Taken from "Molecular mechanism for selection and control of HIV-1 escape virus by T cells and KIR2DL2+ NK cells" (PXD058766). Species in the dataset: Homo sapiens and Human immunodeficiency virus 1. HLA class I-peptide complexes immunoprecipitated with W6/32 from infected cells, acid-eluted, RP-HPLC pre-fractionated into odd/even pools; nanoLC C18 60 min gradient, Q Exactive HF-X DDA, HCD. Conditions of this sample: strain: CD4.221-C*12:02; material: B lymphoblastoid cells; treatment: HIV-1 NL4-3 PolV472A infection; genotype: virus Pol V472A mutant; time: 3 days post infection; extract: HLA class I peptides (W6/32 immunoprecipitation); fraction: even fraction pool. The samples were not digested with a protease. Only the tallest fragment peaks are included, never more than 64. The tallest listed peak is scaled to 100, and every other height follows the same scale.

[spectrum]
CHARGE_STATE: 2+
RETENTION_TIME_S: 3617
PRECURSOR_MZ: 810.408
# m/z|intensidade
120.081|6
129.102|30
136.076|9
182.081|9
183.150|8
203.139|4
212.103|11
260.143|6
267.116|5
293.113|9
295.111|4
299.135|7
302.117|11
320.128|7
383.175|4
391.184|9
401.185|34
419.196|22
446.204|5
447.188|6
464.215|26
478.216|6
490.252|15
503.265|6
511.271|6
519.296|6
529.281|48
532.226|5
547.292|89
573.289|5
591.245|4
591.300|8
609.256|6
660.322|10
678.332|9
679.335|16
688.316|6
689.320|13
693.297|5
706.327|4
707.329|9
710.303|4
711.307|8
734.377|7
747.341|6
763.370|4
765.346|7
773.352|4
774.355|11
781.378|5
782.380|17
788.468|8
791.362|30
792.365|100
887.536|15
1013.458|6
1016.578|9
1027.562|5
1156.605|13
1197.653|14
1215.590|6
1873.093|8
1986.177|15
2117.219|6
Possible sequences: {"VAMKQNELLEPNSF": "60%"}
Labelled peaks: y4 464.215 | y6 706.327 | b9 1027.562 | b10 1156.605 | y4-H2O 446.204 | y4-NH3 447.188 | y6-NH3 689.320 | imm F 120.081